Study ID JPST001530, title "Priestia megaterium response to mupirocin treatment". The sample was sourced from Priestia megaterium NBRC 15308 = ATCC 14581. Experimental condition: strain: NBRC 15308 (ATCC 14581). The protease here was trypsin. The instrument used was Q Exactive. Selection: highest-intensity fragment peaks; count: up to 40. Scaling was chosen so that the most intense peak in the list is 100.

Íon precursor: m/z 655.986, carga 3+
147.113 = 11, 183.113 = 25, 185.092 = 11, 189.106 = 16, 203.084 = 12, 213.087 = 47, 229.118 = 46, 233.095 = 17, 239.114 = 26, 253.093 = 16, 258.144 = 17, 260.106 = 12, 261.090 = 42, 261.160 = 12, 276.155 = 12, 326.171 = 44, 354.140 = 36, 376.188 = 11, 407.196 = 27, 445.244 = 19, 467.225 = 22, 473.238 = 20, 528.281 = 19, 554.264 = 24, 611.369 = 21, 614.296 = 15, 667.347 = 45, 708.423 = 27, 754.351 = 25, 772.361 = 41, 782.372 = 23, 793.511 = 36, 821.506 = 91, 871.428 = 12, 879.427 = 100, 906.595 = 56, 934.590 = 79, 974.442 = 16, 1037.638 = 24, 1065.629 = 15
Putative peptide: THDLFTGVCLPDLFMEK
Chance of being right: 99%
PTMs: none
Calculated monoisotopic mass: 1964.9376 Da
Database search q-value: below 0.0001
Stretches of unproven order: T1-H2, T6-G7
Ion assignments:
* 147.113 = y1
* 276.155 = y2
* 407.196 = y3
* 554.264 = y4
* 667.347 = y5
* 782.372 = y6
* 879.427 = y7
* 239.114 = b2
* 354.140 = b3
* 467.225 = b4
* 614.296 = b5
* 772.361 = b7
* 871.428 = b8
* 974.442 = b9
* 258.144 = y2-H2O
* 754.351 = b7-H2O
* 260.106 = int. GVC
* 326.171 = int. LPD
* 376.188 = int. DLF
* 473.238 = int. PDLF
Further peaks fit a co-eluting peptide: RPMILPIIMEV, 2+, precursor 656.38. Ions: b5 611.369, b6 708.423, b7 821.506, b8 934.590, b9 1065.629